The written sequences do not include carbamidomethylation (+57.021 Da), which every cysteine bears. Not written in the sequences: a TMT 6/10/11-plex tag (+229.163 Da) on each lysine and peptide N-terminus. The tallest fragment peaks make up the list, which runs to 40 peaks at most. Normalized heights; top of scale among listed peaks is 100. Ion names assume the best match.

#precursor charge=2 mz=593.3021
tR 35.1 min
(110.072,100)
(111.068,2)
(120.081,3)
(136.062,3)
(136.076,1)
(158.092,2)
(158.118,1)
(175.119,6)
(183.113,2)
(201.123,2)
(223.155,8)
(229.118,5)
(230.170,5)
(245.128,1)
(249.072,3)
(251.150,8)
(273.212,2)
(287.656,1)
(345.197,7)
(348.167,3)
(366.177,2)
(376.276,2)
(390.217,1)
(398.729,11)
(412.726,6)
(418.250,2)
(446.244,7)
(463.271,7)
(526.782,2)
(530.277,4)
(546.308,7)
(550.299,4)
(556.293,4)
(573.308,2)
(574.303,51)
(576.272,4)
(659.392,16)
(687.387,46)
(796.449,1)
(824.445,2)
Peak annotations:
110.07	Imm-H
201.12	internal-LD-CO
223.16	internal-LH-CO
229.12	internal-LD
230.17	whole tag
249.07	y(2)
251.15	internal-LH
345.20	b(1)
366.18	internal-HLD
412.73	b(5)²⁺
418.25	a(2)
446.24	b(2)
526.78	b(7)²⁺
546.31	a(3)
556.29	b(3)-H2O
574.30	b(3)
659.39	a(4)
687.39	b(4)
796.45	a(5)
824.45	b(5)
Interpretation: DTQLHLDD (99%)
Modified residues: only the fixed ones | Formula: C47[13C]4H81N12[15N]O19 | Theoretical neutral mass: 1184.5876 Da | Precursor mass error: +1.7 ppm | Backbone bonds with an ion: 7 of 7 | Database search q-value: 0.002 | Observed mass: 1184.590 Da | Peptide ends: one end was not made by the enzyme | Residues whose order the peaks leave open: none

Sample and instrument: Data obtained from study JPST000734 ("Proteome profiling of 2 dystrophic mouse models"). Sample organism: Mus musculus. Sample conditions: strain: C57BL/6 background; material: tibialis anterior muscle; health: mixed: healthy and Duchenne muscular dystrophy models; time: 16 weeks of age; multiplexed genotypes: wild type, mdx, mdx52 (3 mice each); fraction: IEF fraction 11. The sample was digested using trypsin. Spectra were acquired by HCD fragmentation; the instrument was Q Exactive.